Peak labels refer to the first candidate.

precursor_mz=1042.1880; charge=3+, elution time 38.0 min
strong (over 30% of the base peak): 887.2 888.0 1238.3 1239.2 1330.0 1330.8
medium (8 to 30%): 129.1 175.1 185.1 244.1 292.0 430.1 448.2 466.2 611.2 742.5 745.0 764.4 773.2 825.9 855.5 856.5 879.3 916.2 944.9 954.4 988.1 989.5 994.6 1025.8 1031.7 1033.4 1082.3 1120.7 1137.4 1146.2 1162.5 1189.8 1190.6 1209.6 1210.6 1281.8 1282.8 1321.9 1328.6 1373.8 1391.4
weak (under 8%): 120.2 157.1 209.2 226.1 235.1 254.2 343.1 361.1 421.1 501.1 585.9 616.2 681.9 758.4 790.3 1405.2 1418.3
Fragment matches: 175.1 y1+ +R; 430.1 y4+ +TGP; 944.9 y17++; 988.1 y18++ +S; 1031.7 y19++ +S; 1082.3 y20++ +T; 1146.2 y21++ +Q; 1189.8 y22++ +S; 1238.3 y23++ +P; 825.9 y23+++; 1281.8 y24++ +S; 1330.0 y25++ +P; 887.2 y25+++; 1373.8 y26++ +S; 916.2 y26+++; 292.0 b3+ +SGF; 466.2 b5+ +SS; 157.1 y1-H2O+; 254.2 y2-H2O+; 361.1 b4-H2O+; 1418.3 b28-H2O++; 1209.6 a13+; 448.2 b5-H2O+ or y8++; 120.2 imm(F)
Top candidate: SGFSSPSPSQTSSLGTAFTQHHRPVITGPR (prob. 0.99)
Mods: none; Formula: C135H210N42O44; Calculated monoisotopic mass: 3123.5486 Da; Precursor mass error: -2.1 ppm; Matched intensity: 46%; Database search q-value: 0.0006; Observed mass: 3123.542 Da

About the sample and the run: Cleaved with trypsin. Acquired on Orbitrap Fusion with HCD. Fragment tolerance: 0.5 m/z.